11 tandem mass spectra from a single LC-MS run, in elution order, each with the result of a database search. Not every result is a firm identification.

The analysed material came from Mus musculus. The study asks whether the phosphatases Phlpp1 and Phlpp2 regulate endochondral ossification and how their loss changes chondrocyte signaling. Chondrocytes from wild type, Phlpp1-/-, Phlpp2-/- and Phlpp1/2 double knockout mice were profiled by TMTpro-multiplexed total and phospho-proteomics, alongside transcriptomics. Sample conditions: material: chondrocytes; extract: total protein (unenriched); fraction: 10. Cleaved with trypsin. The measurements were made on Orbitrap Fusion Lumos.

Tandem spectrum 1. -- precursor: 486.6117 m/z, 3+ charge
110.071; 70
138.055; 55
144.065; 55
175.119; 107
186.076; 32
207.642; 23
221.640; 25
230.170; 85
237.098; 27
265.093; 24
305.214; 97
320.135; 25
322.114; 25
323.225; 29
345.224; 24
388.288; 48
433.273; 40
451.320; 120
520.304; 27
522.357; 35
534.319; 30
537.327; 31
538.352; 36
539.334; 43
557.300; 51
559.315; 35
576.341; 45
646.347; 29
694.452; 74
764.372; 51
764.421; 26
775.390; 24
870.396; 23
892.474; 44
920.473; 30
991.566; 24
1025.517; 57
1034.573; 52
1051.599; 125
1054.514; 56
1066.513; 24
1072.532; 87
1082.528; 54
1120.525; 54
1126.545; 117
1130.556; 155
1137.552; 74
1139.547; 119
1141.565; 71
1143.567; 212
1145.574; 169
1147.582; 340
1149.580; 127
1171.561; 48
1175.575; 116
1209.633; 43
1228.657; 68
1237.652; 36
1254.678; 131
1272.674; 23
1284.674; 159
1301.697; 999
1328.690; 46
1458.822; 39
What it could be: {"[+304.2071]-RDSEQSK[+304.2071]": "90%"}
Molecular formula: C48[13C]14H106N14[15N]4O21; Theoretical neutral mass: 1456.8131 Da; Precursor mass error: +0.1 ppm
Fragment ions:
305.214: whole tag
451.320: y1+
538.352: y2+
559.315: b2-NH3+
576.341: b2+
646.347: b3-NH3+
775.390: b4-NH3+
920.473: b5+

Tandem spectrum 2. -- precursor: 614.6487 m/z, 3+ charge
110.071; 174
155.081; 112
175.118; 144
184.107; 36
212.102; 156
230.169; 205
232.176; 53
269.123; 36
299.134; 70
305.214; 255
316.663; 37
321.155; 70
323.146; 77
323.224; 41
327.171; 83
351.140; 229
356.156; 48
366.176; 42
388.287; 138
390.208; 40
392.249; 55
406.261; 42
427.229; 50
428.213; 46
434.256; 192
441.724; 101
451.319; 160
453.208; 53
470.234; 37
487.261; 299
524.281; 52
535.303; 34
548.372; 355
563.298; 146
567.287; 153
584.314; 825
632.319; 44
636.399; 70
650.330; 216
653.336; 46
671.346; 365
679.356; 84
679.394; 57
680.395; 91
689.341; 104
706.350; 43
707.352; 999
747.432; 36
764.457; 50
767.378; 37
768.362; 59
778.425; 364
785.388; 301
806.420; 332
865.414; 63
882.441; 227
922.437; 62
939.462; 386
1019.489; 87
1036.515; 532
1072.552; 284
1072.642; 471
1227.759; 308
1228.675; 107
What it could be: {"[+304.2071]-EESGVPGPNSPPTNR": "99%"}
Molecular formula: C71[13C]7H125N21[15N]2O28; Theoretical neutral mass: 1840.9240 Da; Precursor mass error: +0.1 ppm
Fragment ions:
155.081: PG internal
175.118: y1+
184.107: PN-CO internal
212.102: PN internal
269.123: GPN internal
299.134: PNS internal
305.214: whole tag
327.171: y6-H2O++
356.156: GPNS internal
366.176: PGPN internal
390.208: y3+
406.261: a1+
434.256: b1+
441.724: y8++
453.208: PGPNS internal
470.234: y9++
487.261: y4+
535.303: a2+
563.298: b2+
567.287: y5-NH3+
584.314: y5+
632.319: b3-H2O+
650.330: b3+
653.336: y6-H2O+
671.346: y6+
679.356: a4+
689.341: b4-H2O+
707.352: b4+
767.378: y7-H2O+
768.362: y7-NH3+
778.425: a5+
785.388: y7+
806.420: b5+
865.414: y8-NH3+
882.441: y8+
922.437: y9-NH3+
939.462: y9+
1019.489: y10-NH3+
1036.515: y10+

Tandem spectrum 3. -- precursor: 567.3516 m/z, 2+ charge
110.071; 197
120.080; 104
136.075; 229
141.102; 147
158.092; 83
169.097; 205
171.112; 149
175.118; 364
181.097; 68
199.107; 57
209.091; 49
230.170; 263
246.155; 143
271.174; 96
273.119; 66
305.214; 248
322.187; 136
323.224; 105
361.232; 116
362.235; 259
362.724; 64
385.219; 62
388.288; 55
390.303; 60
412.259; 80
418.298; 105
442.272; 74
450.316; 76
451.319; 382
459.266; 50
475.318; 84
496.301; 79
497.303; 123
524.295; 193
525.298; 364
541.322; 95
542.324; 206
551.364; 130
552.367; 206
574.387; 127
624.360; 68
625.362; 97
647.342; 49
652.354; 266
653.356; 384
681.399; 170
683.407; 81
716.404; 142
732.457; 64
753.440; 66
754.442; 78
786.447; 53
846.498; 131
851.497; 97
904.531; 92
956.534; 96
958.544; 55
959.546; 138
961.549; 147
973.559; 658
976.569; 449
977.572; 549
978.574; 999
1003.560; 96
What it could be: {"[+304.2071]-LGVTGNIR": "90%"}
Molecular formula: C43[13C]7H89N13[15N]2O14; Theoretical neutral mass: 1132.6889 Da; Precursor mass error: -0.2 ppm
Fragment ions:
158.092: y1-NH3+
175.118: y1+
271.174: y2-NH3+
305.214: whole tag
385.219: y3-NH3+
390.303: a1+
418.298: b1+
459.266: y4+
475.318: b2+
574.387: b3+
716.404: y7+
732.457: b5+
846.498: b6+
Probably mixed in: [+304.2071]-GYQPTPAMTK[+304.2071] (3+, m/z 567.99): y1+ 451.319, b2+ 525.298, y2+ 552.367, b3+ 653.356, y3+ 683.407, y4+ 754.442, y5+ 851.497

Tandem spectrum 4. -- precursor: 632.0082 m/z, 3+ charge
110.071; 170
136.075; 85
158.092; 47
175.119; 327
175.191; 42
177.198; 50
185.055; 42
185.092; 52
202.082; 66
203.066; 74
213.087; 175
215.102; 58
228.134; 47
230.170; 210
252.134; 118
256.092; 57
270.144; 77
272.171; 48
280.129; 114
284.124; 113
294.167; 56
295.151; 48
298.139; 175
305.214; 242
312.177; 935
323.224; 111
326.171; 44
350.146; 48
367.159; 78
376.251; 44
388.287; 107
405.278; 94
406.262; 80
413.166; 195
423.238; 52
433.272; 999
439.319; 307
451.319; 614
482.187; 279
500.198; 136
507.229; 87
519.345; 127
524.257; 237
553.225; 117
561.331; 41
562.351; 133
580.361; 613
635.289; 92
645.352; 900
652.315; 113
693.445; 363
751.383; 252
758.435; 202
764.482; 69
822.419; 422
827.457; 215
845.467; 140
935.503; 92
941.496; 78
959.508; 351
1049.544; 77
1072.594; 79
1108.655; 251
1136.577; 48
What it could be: {"[+304.2071]-QPDLSNIAVQPDHR": "99%"}
Molecular formula: C75[13C]7H133N23[15N]2O26; Theoretical neutral mass: 1893.0029 Da; Precursor mass error: -0.1 ppm
Fragment ions:
110.071: imm H
158.092: y1-NH3+
175.119: y1+
185.092: PD-CO internal
202.082: SN internal
213.087: PD internal
228.134: NI internal
294.167: y2-H2O+
295.151: y2-NH3+
305.214: whole tag
312.177: y2+
326.171: PDL internal
350.146: PDH internal
405.278: a1+
433.272: b1+
507.229: y4-NH3+
524.257: y4+
635.289: y5-NH3+
645.352: b3+
652.315: y5+
751.383: y6+
758.435: b4+
822.419: y7+
827.457: b5-H2O+
845.467: b5+
935.503: y8+
941.496: b6-H2O+
959.508: b6+
1049.544: y9+
1072.594: b7+
1136.577: y10+

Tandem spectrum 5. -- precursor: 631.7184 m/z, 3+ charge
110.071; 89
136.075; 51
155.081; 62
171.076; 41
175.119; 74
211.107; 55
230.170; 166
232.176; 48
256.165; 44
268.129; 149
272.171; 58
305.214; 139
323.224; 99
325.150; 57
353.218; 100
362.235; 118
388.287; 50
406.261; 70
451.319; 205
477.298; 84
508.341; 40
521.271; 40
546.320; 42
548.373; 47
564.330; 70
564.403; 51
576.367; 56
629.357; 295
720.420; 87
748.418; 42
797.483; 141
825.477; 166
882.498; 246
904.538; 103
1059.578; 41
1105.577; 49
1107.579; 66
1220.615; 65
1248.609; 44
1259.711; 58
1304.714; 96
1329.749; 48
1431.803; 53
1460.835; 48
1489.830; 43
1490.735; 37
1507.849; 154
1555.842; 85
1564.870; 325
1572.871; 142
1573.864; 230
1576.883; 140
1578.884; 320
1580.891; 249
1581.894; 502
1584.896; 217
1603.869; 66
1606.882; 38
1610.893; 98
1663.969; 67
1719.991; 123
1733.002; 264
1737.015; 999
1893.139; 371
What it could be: {"[+304.2071]-TAVSGIRPENLK[+304.2071]": "90%"}
Molecular formula: C71[13C]14H147N19[15N]4O24; Theoretical neutral mass: 1892.1340 Da; Precursor mass error: -0.4 ppm
Fragment ions:
305.214: whole tag
406.261: b1+
451.319: y1+
477.298: b2+
548.373: a3+
564.403: y2+
576.367: b3+
720.420: b5+
904.538: y5+
1329.749: b10+
1893.139: prec+

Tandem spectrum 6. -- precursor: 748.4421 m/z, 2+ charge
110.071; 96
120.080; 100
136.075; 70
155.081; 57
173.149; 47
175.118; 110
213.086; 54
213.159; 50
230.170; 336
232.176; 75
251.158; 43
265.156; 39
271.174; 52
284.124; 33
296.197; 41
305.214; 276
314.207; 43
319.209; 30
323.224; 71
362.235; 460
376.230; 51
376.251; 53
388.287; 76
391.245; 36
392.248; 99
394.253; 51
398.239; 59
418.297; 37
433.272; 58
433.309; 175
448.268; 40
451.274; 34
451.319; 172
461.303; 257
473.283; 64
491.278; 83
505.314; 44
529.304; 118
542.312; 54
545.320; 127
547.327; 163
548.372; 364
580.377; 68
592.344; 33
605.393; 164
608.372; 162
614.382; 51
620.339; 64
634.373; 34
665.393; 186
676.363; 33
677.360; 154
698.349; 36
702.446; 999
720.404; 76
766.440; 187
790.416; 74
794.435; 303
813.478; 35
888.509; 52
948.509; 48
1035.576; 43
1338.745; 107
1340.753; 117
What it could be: {"[+304.2071]-GVFGEPGPK[+304.2071]": "99%"}
Molecular formula: C57[13C]14H112N12[15N]4O18; Theoretical neutral mass: 1494.8692 Da; Precursor mass error: +0.3 ppm
Fragment ions:
120.080: imm F
155.081: PG internal
284.124: GEP internal
305.214: whole tag
362.235: b1+
433.309: a2+
451.319: y1+
461.303: b2+
548.372: y2+
580.377: a3+
605.393: y3+
608.372: b3+
665.393: b4+
702.446: y4+
766.440: a5+
794.435: b5+
813.478: y5-H2O+
888.509: y6+
948.509: b7+
1035.576: y7+

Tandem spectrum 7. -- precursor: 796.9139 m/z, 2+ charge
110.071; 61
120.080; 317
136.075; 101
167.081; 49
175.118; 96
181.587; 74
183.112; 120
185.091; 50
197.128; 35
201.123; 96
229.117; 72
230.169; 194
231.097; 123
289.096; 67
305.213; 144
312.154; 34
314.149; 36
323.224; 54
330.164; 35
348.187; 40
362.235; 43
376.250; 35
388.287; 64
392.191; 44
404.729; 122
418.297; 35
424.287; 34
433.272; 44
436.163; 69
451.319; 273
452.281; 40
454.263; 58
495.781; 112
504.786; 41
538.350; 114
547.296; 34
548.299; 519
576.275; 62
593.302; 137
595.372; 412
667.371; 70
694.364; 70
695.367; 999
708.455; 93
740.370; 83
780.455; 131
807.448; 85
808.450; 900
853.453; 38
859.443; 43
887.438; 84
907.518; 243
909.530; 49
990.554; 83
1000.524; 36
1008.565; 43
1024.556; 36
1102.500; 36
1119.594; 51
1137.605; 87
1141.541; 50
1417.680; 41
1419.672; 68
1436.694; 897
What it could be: {"[+304.2071]-FC[+57.0215]QFLPSFSR": "90%"}
Molecular formula: C68[13C]7H110N16[15N]2O18S; Theoretical neutral mass: 1591.8142 Da; Precursor mass error: -0.6 ppm
Fragment ions:
120.080: imm F
175.118: y1+
305.213: whole tag
392.191: y3-NH3+
424.287: a1+
452.281: b1+
576.275: y5-NH3+
593.302: y5+
740.370: b3+
853.453: y7+
859.443: a4+
887.438: b4+
1000.524: b5+
1141.541: y9+

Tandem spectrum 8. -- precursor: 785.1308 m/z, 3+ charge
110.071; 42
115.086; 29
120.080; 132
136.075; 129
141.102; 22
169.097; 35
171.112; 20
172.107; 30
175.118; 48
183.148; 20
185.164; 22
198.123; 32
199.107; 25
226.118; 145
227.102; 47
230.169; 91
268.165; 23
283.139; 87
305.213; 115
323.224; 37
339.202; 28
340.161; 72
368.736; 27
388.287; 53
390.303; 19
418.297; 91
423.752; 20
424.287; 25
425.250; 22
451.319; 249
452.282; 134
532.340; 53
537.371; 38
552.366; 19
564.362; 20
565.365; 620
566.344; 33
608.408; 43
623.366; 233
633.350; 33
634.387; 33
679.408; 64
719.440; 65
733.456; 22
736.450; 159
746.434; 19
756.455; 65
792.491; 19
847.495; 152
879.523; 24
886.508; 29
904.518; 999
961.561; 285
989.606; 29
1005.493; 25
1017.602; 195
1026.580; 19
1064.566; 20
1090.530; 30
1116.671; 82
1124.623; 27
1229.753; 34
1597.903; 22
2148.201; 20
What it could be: {"[+304.2071]-FLPGQGLVLYPQIGDK[+304.2071]": "99%"}
Molecular formula: C99[13C]14H179N21[15N]4O28; Theoretical neutral mass: 2352.3702 Da; Precursor mass error: +0.1 ppm
Fragment ions:
120.080: imm F
136.075: imm Y
171.112: GL internal
198.123: PQ-CO internal
226.118: PQ internal
268.165: LPG internal
283.139: PGQ internal
305.213: whole tag
339.202: PQI internal
340.161: PGQG internal
423.752: y5-H2O++
424.287: a1+
451.319: y1+
452.282: b1+
537.371: a2+
565.365: b2+
566.344: y2+
623.366: y3+
719.440: b4+
736.450: y4+
847.495: b5+
886.508: b6-H2O+
904.518: b6+
961.561: y6+
989.606: a7+
1017.602: b7+
1116.671: b8+
1124.623: y7+
1229.753: b9+

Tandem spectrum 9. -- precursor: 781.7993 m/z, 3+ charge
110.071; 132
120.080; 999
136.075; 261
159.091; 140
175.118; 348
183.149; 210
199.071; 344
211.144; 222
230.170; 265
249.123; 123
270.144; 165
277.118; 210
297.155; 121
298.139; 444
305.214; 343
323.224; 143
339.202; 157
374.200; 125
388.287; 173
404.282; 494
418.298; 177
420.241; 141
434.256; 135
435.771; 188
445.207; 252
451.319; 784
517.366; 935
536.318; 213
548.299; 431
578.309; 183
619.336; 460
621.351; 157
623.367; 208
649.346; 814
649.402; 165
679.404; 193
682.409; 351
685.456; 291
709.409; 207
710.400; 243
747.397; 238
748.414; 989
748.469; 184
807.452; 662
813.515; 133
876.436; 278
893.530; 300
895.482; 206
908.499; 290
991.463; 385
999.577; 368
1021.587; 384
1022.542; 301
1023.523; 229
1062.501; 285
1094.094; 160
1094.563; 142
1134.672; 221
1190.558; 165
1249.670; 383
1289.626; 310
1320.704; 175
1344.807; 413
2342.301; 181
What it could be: {"[+304.2071]-VLPAQGEPLIQLAHNLGLR": "99%"}
Molecular formula: C100[13C]7H180N28[15N]2O28; Theoretical neutral mass: 2342.3759 Da; Precursor mass error: +0.1 ppm
Fragment ions:
110.071: imm H
175.118: y1+
297.155: PAQ internal
305.214: whole tag
404.282: b1+
517.366: b2+
685.456: b4+
709.409: y6+
813.515: b5+
893.530: y8+
999.577: b7+
1021.587: y9+
1134.672: y10+
1344.807: y12+

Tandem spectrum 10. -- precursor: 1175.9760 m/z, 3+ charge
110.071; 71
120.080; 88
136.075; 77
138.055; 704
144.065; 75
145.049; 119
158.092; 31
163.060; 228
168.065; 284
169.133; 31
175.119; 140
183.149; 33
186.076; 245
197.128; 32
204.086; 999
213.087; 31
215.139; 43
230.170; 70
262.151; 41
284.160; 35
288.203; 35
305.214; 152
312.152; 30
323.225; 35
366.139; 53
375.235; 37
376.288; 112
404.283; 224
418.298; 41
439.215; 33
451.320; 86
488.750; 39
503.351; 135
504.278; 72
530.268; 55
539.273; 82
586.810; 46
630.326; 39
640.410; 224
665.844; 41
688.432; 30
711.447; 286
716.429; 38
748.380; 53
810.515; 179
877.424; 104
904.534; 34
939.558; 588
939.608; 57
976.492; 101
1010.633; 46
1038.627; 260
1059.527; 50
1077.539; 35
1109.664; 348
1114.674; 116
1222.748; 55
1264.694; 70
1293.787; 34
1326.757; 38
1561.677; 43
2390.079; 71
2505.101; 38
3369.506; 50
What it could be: {"[+304.2071]-GGVDDEVTLSAYITIALLEM[+15.9949]PLPVTHPVVR": "60%", "something unlisted": "40%"}
Fragment ions:
110.071: imm H
136.075: imm Y
158.092: y1-NH3+
175.119: y1+
305.214: whole tag
748.380: b5+
877.424: b6+
904.534: y8+
976.492: b7+
1059.527: b8-H2O+
1077.539: b8+
1114.674: y10+
1326.757: y12-CH4SO+

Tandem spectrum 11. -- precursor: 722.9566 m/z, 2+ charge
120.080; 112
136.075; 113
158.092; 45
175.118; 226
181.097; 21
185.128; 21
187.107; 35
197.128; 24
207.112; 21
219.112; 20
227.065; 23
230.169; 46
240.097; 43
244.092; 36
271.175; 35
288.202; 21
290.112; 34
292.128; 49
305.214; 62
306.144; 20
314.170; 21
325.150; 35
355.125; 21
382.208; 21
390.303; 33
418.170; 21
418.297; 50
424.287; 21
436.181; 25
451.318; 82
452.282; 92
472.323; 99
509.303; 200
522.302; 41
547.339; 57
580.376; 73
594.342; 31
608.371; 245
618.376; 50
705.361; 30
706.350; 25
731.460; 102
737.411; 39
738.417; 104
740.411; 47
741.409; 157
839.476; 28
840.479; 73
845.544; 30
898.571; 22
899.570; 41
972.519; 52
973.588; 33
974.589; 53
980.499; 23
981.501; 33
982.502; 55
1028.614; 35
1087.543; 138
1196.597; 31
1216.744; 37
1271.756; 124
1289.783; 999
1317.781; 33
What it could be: {"[+304.2071]-LEALLELALR": "99%"}
Molecular formula: C60[13C]7H118N14[15N]2O18; Theoretical neutral mass: 1443.8986 Da; Precursor mass error: +0.1 ppm
Fragment ions:
158.092: y1-NH3+
175.118: y1+
271.175: y2-NH3+
288.202: y2+
305.214: whole tag
390.303: a1+
418.297: b1+
472.323: y4+
547.339: b2+
618.376: b3+
731.460: b4+
898.571: y8+
973.588: b6+
Probably mixed in: [+304.2071]-FGVEQDVDMVFASFIR (3+, m/z 722.04): b2+ 509.303, y4+ 522.302, b3+ 608.371, b4+ 737.411, y6+ 740.411, y7+ 839.476, b6+ 980.499